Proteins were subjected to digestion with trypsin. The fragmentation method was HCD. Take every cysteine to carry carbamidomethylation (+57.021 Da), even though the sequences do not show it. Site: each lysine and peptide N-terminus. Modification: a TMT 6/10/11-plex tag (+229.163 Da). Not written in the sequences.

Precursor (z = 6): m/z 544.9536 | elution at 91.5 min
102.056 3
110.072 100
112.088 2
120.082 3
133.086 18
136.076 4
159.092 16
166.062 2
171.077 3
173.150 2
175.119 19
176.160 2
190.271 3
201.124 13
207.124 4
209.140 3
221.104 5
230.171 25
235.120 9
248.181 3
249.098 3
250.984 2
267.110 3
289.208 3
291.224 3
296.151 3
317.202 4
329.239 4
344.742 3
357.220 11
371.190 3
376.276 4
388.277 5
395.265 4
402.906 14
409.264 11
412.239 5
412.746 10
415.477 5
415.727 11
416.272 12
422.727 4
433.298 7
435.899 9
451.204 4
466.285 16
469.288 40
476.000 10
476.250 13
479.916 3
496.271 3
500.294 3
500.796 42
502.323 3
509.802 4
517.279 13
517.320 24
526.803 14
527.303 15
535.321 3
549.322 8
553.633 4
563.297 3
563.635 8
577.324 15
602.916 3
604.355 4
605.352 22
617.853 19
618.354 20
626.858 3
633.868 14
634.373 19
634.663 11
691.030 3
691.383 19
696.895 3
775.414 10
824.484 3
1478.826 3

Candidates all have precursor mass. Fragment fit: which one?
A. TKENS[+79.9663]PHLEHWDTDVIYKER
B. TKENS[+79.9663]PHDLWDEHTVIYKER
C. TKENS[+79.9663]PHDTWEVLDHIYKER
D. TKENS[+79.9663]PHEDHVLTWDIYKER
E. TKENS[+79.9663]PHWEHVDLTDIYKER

E

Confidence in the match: secure
Ions assigned: E immonium = 102.056; H immonium = 110.072; R-NH3 immonium = 112.088; Y immonium = 136.076; W immonium = 159.092; y1 = 175.119; internal PH-CO = 207.124; whole tag = 230.171; internal PH = 235.120; internal EH-H2O = 249.098; internal EH = 267.110; b2++ = 344.742; b3++ = 409.264; y4++ = 412.746; b4++ = 466.285; y5++ = 469.288; b5-H3PO4++ = 500.796; y6++ = 526.803; y6++ isotope = 527.303; b6-H3PO4++ = 549.322; y7++ = 577.324; b7-H3PO4++ = 617.853; b7-H3PO4++ isotope = 618.354; y8++ = 633.868; y8++ isotope = 634.373; y9++ = 691.383; b9-H3PO4++ = 775.414; y4 = 824.484